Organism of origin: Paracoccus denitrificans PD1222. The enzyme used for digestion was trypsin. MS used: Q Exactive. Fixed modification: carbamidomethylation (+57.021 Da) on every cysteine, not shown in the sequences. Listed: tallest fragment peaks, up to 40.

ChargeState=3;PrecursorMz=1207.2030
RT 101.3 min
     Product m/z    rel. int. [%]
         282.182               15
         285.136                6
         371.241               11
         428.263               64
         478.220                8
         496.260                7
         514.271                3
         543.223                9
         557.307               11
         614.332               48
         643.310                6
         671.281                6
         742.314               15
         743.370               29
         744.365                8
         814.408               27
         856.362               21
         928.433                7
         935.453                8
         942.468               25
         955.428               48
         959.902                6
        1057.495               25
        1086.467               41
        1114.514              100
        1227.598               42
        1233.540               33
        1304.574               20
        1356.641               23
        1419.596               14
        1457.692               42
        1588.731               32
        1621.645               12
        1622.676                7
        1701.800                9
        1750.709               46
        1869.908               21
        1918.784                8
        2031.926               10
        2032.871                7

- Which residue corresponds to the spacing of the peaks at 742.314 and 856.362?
  The spacing of 114.048 matches asparagine (N), whose residue mass is 114.043.

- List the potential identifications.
  HFEEAGANVMFADSDEPALMTELGDQAEGEGPVR (confident)

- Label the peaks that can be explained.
  282.182 [internal PAL], 285.136 [b2], 371.241 [y3], 428.263 [y4], 478.220 [b9++], 514.271 [internal PALMT], 543.223 [b4], 557.307 [y5], 614.332 [y6], 643.310 [internal PALMTE], 671.281 [b6], 742.314 [b7], 743.370 [y7], 814.408 [y8], 856.362 [b8], 935.453 [y18++], 942.468 [y9], 955.428 [b9], 959.902 [b18++], 1057.495 [y10], 1086.467 [b10], 1114.514 [y11], 1227.598 [y12], 1233.540 [b11], 1304.574 [b12], 1356.641 [y13], 1419.596 [b13], 1457.692 [y14], 1588.731 [y15], 1750.709 [b16], 1869.908 [y18], 1918.784 [b18]

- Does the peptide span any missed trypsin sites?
  Missed cleavages: none.

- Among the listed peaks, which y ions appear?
  y3, y4, y5, y6, y7, y8, y9, y10, y11, y12, y13, y14, y15 and y18.